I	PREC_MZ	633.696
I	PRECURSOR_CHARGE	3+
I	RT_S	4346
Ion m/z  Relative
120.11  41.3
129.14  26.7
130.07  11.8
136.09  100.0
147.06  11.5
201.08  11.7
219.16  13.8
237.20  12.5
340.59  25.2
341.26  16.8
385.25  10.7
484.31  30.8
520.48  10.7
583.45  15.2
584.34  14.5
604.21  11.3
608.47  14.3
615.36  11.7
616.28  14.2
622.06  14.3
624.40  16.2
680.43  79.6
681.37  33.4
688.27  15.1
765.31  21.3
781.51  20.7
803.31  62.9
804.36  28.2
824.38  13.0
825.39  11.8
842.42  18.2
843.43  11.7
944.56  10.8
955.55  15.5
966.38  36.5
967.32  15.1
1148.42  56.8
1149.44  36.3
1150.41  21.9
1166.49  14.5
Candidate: QPFVQ[Deamidated]GLALYTPVVLPR (confidence 0.75); else Q[Deamidated]PFVQGLALYTPVVLPR (confidence 0.10)
Source protein: Angiotensinogen (AGT, P01019)
Taxon: Homo sapiens
Measured neutral mass: 1898.066 Da
Peak labels (best match): 385.25: y3, 484.31: y4, 583.45: y5, 680.43: y6, 781.51: y7, 944.56: y8, 842.42: b8, 955.55: b9, 520.48: y9-H2O^2, 824.38: b8-H2O, 120.11: F immonium, 136.09: Y immonium, 681.37: y6 M+1, 843.43: b8 M+1

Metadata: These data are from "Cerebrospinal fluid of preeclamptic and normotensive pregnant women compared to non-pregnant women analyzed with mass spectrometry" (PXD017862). Biological source: Homo sapiens. The sample: material: cerebrospinal fluid; clinical group: non-pregnant. The digestion used trypsin. These are HCD spectra acquired on Orbitrap Fusion Lumos. Low-resolution MS/MS; allow 0.5 m/z on fragment masses.